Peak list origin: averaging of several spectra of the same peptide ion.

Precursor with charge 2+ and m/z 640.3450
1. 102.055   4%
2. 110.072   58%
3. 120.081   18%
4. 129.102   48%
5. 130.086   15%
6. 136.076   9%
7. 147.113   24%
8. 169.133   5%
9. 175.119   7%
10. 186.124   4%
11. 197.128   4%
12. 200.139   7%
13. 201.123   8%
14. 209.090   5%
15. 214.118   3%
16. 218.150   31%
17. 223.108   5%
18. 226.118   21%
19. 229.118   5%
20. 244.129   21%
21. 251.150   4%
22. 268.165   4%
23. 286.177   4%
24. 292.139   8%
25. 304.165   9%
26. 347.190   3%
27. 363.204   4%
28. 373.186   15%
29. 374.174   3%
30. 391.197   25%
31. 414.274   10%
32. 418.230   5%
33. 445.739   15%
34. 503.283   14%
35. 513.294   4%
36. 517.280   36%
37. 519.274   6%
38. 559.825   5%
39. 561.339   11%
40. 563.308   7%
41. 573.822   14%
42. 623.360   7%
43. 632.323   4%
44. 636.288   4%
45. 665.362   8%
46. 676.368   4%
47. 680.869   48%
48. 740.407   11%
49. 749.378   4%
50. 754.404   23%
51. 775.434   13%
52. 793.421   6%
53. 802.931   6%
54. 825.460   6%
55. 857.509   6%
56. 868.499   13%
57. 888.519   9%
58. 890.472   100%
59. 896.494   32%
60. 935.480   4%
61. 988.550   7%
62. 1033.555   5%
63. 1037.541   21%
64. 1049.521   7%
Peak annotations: imm(E) at 102.055, imm(H) at 110.072, y1-H2O at 129.102, y1-NH3 at 130.086, y1 at 147.113, y2-H2O at 200.139, y2-NH3 at 201.123, y2 at 218.150, b3 at 292.139, y3 at 347.190, y4 at 418.230, y10++ at 563.308, b6 at 636.288, b7 at 749.378, y8 at 857.509, y9 at 988.550
Best candidate: PGHMNVLLAEAK
Conf.: 99%
Calculated mass: 1278.6754 Da
Intensity explained: 28%
From protein: NAD(P) transhydrogenase subunit beta (pntB, P0AB67)

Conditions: The sample was prepared from Escherichia coli. The method of fragmentation was HCD.